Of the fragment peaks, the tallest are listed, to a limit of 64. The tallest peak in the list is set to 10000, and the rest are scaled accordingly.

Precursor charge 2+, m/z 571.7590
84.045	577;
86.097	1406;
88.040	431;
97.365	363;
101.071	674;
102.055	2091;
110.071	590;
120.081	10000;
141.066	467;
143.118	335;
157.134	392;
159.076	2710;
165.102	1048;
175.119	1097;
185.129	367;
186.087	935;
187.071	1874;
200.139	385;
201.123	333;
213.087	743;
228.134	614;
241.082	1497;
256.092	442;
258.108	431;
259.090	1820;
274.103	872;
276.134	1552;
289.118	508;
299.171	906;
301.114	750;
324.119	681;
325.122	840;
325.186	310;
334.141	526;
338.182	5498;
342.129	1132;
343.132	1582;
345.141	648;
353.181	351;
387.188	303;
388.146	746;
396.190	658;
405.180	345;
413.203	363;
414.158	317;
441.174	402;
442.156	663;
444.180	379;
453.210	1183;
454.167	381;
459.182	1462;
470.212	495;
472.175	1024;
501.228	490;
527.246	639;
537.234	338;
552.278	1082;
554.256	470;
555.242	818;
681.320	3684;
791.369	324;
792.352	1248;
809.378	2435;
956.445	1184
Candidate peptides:
* DAFQEVDYR [secure]
Modifications: none
Monoisotopic mass: 1141.5040 Da
Precursor mass error: -0.5 ppm
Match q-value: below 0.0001
From protein: Thiamine pyrophosphate enzyme TPP binding domain protein (Pden_0633, A1AZQ1)
Location: 108-116
Neutral mass: 1141.503 Da
Annotated peaks: {"imm E-H2O": 84.045, "a1": 88.040, "imm Q": 101.071, "imm E": 102.055, "imm F": 120.081, "a2": 159.076, "y1": 175.119, "b2": 187.071, "internal QE": 258.108, "internal FQ": 276.134, "b3": 334.141, "y2": 338.182, "y6-H2O^2": 396.190, "internal FQE": 405.180, "y3": 453.210, "y7-NH3^2": 470.212, "y4": 552.278, "y5": 681.320, "y6-H2O": 791.369, "y6-NH3": 792.352, "y6": 809.378, "y7": 956.445}

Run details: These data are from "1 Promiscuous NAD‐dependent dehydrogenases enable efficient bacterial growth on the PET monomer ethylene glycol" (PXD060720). The sample was obtained from Paracoccus denitrificans SD1. The sample: material: cells. The digest was prepared with trypsin. Fragmentation by HCD; spectra measured on Orbitrap Exploris 480.